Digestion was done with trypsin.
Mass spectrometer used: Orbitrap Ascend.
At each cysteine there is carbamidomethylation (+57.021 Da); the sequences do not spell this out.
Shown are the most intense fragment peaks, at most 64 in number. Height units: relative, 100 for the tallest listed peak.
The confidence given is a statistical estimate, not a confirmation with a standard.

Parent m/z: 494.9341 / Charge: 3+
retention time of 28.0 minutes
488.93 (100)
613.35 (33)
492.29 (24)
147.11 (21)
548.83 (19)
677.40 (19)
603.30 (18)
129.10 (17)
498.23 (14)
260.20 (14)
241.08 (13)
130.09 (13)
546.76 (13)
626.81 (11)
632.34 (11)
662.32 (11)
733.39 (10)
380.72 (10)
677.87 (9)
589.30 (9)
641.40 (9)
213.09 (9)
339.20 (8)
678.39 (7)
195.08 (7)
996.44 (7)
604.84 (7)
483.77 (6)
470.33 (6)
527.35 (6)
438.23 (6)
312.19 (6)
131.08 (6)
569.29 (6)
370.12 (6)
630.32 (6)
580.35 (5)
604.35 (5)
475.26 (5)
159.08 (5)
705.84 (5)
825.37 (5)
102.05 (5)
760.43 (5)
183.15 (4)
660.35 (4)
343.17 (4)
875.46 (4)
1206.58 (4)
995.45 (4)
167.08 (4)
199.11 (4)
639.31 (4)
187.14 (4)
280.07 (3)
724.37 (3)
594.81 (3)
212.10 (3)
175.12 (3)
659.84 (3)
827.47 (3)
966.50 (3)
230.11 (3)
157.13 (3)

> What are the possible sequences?
QEEIRADNGPIIK
Match probability: 99%

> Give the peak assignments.
147.11 y1, 260.20 y2, 187.14 y3++, 470.33 y4, 527.35 y5, 641.40 y6, 827.47 y8, 492.29 y9++, 548.83 y10++, 613.35 y11++, 677.87 y12++, 129.10 y1-H2O, 130.09 y1-NH3, 483.77 y9-NH3++, 604.84 y11-NH3++, 241.08 b2-NH3, 370.12 b3-NH3, 639.31 b5-NH3, 825.37 b7-NH3, 995.45 b9-H2O, 996.44 b9-NH3, 498.23 b9-H2O++, 546.76 b10-H2O++, 1206.58 b11-NH3, 603.30 b11-H2O++, 659.84 b12-H2O++, 230.11 a2, 488.93 precursor-H2O+++, 343.17 internal RAD, 102.05 immonium E, 660.35 b12-H2O++ M+1

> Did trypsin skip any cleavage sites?
Uncut after R5; total 1.

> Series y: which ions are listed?
y1, y2, y3, y4, y5, y6, y8, y9, y10, y11 and y12.

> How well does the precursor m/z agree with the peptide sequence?
Computed m/z 494.9352, giving -2.2 ppm error.